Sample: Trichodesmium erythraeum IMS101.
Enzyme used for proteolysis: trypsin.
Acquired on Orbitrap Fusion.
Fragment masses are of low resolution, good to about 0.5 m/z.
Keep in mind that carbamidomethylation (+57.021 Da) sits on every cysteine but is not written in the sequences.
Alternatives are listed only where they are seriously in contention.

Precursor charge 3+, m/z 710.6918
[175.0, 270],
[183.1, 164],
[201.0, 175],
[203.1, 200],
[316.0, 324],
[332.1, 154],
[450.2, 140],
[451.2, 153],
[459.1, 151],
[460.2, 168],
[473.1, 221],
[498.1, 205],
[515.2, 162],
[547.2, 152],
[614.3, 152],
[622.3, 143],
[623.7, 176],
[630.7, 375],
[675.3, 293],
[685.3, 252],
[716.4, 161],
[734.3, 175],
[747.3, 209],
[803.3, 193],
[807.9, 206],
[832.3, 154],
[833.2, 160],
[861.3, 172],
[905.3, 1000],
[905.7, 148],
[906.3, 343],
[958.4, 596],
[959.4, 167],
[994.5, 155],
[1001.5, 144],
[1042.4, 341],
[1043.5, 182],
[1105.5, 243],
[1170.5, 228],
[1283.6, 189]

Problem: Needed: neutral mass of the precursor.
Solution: By the relation M = (m/z − 1.00728) × 3, M is 2129.054 Da.

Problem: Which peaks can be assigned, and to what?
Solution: 175.0 y1; 459.1 y4; 622.3 y5; 905.3 y8; 1042.4 y9; 1170.5 y10; 1283.6 y11; 807.9 y14^2; 332.1 b6^2; 498.1 b5-H2O; 734.3 y13^2 or y6-NH3; 1043.5 y9 isotope

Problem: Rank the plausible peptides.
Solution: DGETLFLAIQHPGEYNGIR
Confidence: confident, 99%
Competing matches: none found